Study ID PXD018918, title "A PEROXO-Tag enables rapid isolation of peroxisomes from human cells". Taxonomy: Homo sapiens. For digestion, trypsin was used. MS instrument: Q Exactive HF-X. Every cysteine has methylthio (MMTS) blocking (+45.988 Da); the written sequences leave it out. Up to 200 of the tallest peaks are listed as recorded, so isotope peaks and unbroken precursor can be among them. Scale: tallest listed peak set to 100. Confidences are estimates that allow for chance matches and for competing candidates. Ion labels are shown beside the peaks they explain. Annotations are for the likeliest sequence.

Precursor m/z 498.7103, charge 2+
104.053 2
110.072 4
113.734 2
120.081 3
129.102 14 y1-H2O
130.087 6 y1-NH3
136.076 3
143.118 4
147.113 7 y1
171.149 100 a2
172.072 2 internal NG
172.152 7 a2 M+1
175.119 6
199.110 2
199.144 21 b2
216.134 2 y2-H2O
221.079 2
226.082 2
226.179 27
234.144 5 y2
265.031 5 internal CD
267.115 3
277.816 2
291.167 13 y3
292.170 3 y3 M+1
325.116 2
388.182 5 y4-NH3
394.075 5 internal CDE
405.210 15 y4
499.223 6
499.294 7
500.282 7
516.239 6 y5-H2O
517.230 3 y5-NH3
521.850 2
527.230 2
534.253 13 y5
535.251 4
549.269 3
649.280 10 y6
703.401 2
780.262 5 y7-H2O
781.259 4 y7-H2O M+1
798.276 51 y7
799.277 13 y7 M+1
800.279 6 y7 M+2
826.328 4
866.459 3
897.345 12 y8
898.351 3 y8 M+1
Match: VVCDENGSK (99%)
Molecular formula: C38H65N11O16S2; Theoretical neutral mass: 995.4052 Da; Error: +0.8 ppm; Intensity explained: 76%; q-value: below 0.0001; Precursor neutral mass: 995.406 Da